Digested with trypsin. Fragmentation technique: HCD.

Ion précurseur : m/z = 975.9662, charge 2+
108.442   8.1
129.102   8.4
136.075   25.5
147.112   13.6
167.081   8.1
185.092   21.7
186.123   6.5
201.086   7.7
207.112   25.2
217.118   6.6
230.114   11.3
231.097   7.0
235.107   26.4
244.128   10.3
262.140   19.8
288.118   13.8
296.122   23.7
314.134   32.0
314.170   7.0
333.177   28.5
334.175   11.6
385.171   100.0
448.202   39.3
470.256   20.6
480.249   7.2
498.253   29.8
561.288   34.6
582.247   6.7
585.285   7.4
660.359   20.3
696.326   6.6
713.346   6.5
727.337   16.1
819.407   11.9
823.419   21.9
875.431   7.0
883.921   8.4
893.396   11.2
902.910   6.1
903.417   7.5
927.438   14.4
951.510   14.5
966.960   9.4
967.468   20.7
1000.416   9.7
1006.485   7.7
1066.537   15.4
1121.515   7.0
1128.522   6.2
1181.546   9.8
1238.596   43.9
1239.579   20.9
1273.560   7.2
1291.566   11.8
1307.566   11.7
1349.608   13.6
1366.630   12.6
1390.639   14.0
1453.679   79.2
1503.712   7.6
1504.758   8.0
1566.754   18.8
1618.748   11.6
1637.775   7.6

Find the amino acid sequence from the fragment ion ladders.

The precursor sits at m/z 975.9662 with charge 2+, so the neutral mass is 1949.918 Da.

From a start of water plus a proton (19.018), the y ions read from the C-terminal end:
y1 147.112: +128.094 = K
y2 262.140: +115.028 = D
y3 333.177: +71.037 = A
y4 448.202: +115.025 = D
y5 561.288: +113.086 = L/I
y6 660.359: +99.071 = V
y7 823.419: +163.060 = Y
y8 951.510: +128.091 = K
y9 1066.537: +115.027 = D
y10 1181.546: +115.009 = D
y12 1366.630: +185.084 = a gap (could be A + N, or G + Q, in either order)
y13 1453.679: +87.049 = S
y14 1566.754: +113.075 = L/I
y15 1637.775: +71.021 = A
MH+ exceeds the last y ion by 313.15, corresponding to an unread stretch

b series, N-terminal residue first, counted from a proton (1.007):
b2 185.092: +184.085 = a gap (could be P + S, in either order)
b3 314.134: +129.042 = E
b4 385.171: +71.037 = A
b5 498.253: +113.082 = L/I
b6 585.285: +87.032 = S
b7 713.346: +128.061 = Q
b(n) 1000.416: +287.070 = an unread stretch
b(n) 1128.522: +128.106 = K
b(n) 1291.566: +163.044 = Y
b(n) 1390.639: +99.073 = V
b(n) 1503.712: +113.073 = L/I
b(n) 1618.748: +115.036 = D
The whole peptide (MH+ - H2O) lies 314.17 above the last b ion, matching a gap (could be K + W, in either order)

Given the precursor mass, the b ion at 713.346 and the y ion at 1181.546 break bonds that are 57.04 apart: G

Combined: [184.085]EALSQGDDKYVLDADK. These steps give only the mass of each gap. L stands for leucine or isoleucine, which have the same mass.

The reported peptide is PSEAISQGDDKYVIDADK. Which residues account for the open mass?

Gap 184.085 -> PS (184.085)
Calculated mass 1949.922 Da; observed 1949.918 Da.

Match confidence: confident, 99%
Explained peaks: 129.102 y1-H2O, 136.075 Y immonium, 147.112 y1, 167.081 b2-H2O, 185.092 b2, 201.086 int(EA), 244.128 y2-H2O, 262.140 y2, 288.118 int(SEA), 296.122 b3-H2O, 314.134 b3, 314.170 int(EAI), 333.177 y3, 385.171 b4, 448.202 y4, 470.256 a5, 480.249 b5-H2O, 498.253 b5, 561.288 y5, 585.285 b6, 660.359 y6, 696.326 b7-NH3, 713.346 b7, 727.337 y13 2+, 819.407 y15 2+, 823.419 y7, 883.921 y16 2+, 902.910 b17 2+, 903.417 b17 2+ isotope, 927.438 y17 2+, 951.510 y8, 966.960 precursor-H2O 2+, 967.468 precursor-NH3 2+, 1000.416 b10, 1066.537 y9, 1128.522 b11, 1181.546 y10, 1238.596 y11, 1273.560 b12-H2O, 1291.566 b12, 1349.608 y12-NH3, 1366.630 y12, 1390.639 b13, 1453.679 y13, 1503.712 b14, 1566.754 y14, 1618.748 b15, 1637.775 y15